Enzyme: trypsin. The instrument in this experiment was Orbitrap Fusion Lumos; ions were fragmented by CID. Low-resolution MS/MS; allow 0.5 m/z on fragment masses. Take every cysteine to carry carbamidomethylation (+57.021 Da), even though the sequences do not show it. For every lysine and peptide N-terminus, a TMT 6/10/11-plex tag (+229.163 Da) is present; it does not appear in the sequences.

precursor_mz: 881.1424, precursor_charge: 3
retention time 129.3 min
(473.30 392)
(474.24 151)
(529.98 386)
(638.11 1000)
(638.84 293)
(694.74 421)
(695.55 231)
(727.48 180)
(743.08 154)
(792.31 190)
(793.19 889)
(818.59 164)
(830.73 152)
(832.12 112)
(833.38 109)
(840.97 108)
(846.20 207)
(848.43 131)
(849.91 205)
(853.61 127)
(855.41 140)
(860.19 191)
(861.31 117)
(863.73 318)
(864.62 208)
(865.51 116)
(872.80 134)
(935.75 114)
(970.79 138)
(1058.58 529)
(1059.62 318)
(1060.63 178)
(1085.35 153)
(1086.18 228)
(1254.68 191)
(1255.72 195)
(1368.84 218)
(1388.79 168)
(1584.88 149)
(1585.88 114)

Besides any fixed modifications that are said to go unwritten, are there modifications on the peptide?
No.

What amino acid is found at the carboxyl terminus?
K (lysine).

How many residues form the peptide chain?
19 residues long.

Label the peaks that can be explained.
{"473.30": "y2", "1254.68": "y9", "638.11": "b9++", "694.74": "b10++", "743.08": "b11++", "1085.35": "b17++", "529.98": "b7++ or y7++", "792.31": "y12++ or b12++", "832.12": "b13-H2O++ or y13-H2O++", "840.97": "y13++ or b13++", "1058.58": "y7 or b7", "474.24": "y2 isotope"}

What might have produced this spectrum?
YRSEVPPTDIPVPEETEPK
Posterior probability: 0.99

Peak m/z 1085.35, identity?
Ion: b17++. m/z: 1085.35. Corresponds to the first 17 residues (YRSEVPPTDIPVPEETE), charge 2+.

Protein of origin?
Glucosidase 2 subunit beta (Prkcsh, O08795), residues 280 to 298; number of other genes with the same peptide: 2.